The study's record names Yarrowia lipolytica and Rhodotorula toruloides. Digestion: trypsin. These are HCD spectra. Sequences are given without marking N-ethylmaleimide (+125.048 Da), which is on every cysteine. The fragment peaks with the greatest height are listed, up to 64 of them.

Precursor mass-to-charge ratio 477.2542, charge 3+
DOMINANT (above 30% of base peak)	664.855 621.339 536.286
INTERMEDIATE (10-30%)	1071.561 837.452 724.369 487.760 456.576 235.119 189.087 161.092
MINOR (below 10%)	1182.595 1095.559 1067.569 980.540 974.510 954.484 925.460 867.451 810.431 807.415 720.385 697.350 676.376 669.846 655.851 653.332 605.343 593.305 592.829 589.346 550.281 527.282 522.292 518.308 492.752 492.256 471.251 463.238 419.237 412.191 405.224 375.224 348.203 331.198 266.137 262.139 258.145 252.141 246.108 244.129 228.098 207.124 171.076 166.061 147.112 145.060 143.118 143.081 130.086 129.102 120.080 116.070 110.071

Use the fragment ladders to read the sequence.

The uncharged mass of the precursor at m/z 477.2542 (3+) is 1428.741 Da.

y series, C-terminal end first, starting from the mass of water plus a proton (19.018):
y1 147.112: +128.094 = K
y2 262.139: +115.027 = D
y3 375.224: +113.085 = L/I
y4 522.292: +147.068 = F
y5 653.332: +131.040 = M
y6 724.369: +71.037 = A
y7 837.452: +113.083 = L/I
y8 974.510: +137.058 = H
y9 1071.561: +97.051 = P
What remains between the final y ion and the whole peptide (MH+)? 358.19 = a stretch that the mass alone does not identify

b ladder (N-terminus first), start = proton (1.007):
b2 189.087: +188.080 = possibly G + M, or S + T (order not shown)
b3 246.108: +57.021 = G
b? 593.305: +347.197 = a stretch that the mass alone does not identify

Between the cleavages of b 246.108 and y 1071.561, by the precursor mass: 113.09 = L/I

Putting the steps together: (188.080 Da)GLPHLAMFLDK. This is not a full sequence. Any L could be I.

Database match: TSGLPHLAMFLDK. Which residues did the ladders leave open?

TS accounts for the 188.080 gap (calc. 188.080).
Its calculated mass is 1428.744 Da, and the precursor gives 1428.741.

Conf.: 0.99
Peak labels: 110.07: imm(H), 120.08: imm(F), 129.10: y1-18, 130.09: y1-17, 145.06: SG internal, 147.11: y1, 161.09: a2, 171.08: b2-18, 189.09: b2, 207.12: PH-28 internal, 228.10: b3-18, 235.12: PH internal, 244.13: y2-18, 246.11: b3, 258.15: SGL internal, 262.14: y2, 348.20: LPH internal, 375.22: y3, 405.22: GLPH internal, 419.24: PHLA internal, 463.24: LAMF internal, 471.25: parent-18(3+), 487.76: y8(2+), 522.29: y4, 527.28: y9-18(2+), 536.29: y9(2+), 550.28: PHLAM internal, 592.83: y10(2+), 593.31: b6, 621.34: y11(2+), 653.33: y5, 655.85: y12-18(2+), 664.86: y12(2+), 697.35: PHLAMF internal, 724.37: y6, 837.45: y7, 974.51: y8, 1071.56: y9